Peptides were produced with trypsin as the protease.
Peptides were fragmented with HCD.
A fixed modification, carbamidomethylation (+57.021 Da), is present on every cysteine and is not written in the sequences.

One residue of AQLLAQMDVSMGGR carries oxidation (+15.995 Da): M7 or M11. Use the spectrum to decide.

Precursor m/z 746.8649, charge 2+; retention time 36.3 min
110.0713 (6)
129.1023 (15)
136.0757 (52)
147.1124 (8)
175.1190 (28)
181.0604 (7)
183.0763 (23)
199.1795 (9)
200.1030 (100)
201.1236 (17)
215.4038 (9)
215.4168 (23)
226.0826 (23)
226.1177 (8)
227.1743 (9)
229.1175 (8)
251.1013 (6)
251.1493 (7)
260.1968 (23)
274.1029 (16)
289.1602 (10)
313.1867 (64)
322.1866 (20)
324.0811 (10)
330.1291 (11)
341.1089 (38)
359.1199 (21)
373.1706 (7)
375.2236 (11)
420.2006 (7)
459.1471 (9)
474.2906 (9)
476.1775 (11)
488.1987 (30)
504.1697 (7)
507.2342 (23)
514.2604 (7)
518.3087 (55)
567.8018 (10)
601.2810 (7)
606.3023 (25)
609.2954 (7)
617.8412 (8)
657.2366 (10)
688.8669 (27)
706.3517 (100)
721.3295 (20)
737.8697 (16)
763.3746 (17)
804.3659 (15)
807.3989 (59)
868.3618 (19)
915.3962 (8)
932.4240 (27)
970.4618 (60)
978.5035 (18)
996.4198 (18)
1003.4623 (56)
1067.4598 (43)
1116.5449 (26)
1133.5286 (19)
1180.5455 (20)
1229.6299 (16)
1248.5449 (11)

When tested against y5 at 507.2342, y6 at 606.3023 and y7 at 721.3295, the placement at M7 holds and the placement at M11 does not. The modification is placed on M7, which gives AQLLAQM(+15.99)DVSMGGR.

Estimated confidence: firm, 99%
Peaks accounted for: 175.1190 (y1) | 289.1602 (y3) | 420.2006 (y4) | 507.2342 (y5) | 606.3023 (y6) | 721.3295 (y7) | 868.3618 (y8) | 996.4198 (y9) | 1067.4598 (y10) | 1180.5455 (y11) | 200.1030 (b2) | 313.1867 (b3) | 804.3659 (y8-CH4SO) | 932.4240 (y9-CH4SO) | 1003.4623 (y10-CH4SO) | 1116.5449 (y11-CH4SO) | 1229.6299 (y12-CH4SO) | 183.0763 (b2-NH3)
Probably mixed in: ENDYYTPTGEFR (2+), giving 322.1866 (y2) | 359.1199 (b3) | 609.2954 (y5) | 706.3517 (y6) | 807.3989 (y7) | 970.4618 (y8) | 1133.5286 (y9) | 1248.5449 (y10)